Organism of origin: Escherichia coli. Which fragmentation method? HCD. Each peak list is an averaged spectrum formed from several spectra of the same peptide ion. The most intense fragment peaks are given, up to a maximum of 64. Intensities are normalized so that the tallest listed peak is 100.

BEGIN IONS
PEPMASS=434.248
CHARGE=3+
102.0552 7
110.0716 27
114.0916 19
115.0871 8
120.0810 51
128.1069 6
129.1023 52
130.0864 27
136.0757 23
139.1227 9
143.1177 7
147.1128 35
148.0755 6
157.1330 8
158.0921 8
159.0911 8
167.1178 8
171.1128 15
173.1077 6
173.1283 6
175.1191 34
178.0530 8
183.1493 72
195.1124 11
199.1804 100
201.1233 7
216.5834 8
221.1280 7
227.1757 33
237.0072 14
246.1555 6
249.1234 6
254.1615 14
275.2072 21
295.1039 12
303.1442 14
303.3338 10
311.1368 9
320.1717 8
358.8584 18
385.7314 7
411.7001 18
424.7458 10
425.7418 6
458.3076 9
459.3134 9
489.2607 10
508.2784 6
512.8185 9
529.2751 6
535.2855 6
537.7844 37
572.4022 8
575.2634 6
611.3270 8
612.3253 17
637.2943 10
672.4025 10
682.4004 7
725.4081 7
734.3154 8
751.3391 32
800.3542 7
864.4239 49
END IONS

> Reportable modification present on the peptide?
Yes. Present: carbamidomethylation on C8.

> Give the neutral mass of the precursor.
1299.722 Da, from (m/z − 1.00728) × 3.

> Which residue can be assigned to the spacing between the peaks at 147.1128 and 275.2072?
Gap of 128.0944 observed, consistent with residue mass 128.0950 for lysine (K).

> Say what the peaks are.
129.10 y1-H2O; 130.09 y1-NH3; 147.11 y1; 199.18 a2; 227.18 b2; 275.21 y2; 358.86 y9^3+; 489.26 y8^2+; 529.28 y9-NH3^2+; 537.78 y9^2+; 637.29 y5; 734.32 y6-NH3; 751.34 y6; 864.42 y7

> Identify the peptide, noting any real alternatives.
LLPLINSC[Carbamidomethyl]DKK
P(correct): 99%
Competing matches: n/a